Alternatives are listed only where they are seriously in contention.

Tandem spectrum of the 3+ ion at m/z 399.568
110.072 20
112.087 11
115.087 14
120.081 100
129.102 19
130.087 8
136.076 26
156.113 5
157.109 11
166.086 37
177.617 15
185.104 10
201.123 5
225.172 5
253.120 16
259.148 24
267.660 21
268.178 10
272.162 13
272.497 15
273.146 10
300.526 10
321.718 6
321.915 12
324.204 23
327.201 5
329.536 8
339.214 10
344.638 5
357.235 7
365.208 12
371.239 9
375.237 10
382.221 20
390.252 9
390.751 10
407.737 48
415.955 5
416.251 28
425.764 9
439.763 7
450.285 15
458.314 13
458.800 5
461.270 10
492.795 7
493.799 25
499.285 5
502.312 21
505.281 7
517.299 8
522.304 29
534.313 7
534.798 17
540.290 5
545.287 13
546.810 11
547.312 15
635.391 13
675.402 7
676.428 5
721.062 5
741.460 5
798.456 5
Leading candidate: KRNYIRLSF
Chance of being right: 99%
PTMs: none; Molecular formula: C55H89N17O13; Theoretical neutral mass: 1195.6826 Da; Cleavages seen: 7 of 8; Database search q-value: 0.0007; Source protein: DNA polymerase epsilon catalytic subunit A (POLE, Q07864); Protein positions: 149-157; Organism: Homo sapiens; Observed mass: 1195.682 Da; Residues whose order the peaks leave open: R2-N3
Matched peaks: 112.09 = R-NH3 immonium | 120.08 = F immonium | 136.08 = Y immonium | 166.09 = y1 | 201.12 = internal-LS | 253.12 = y2 | 268.18 = b2-NH3 | 273.15 = b4-NH3^2 | 382.22 = b3-NH3 | 407.74 = b6-NH3^2 | 416.25 = b6^2 | 505.28 = y4-NH3 | 522.30 = y4 | 534.80 = y8^2 | 545.29 = b4-NH3 | 635.39 = y5 | 675.40 = b5 | 798.46 = y6

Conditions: Sample origin: Homo sapiens. Sample conditions: material: peripheral blood mononuclear cells; clinical group: acute myeloid leukemia; extract: HLA-bound peptides (immunoprecipitation). A protease was not used on the sample before the peptides were measured. The fragmentation method was HCD.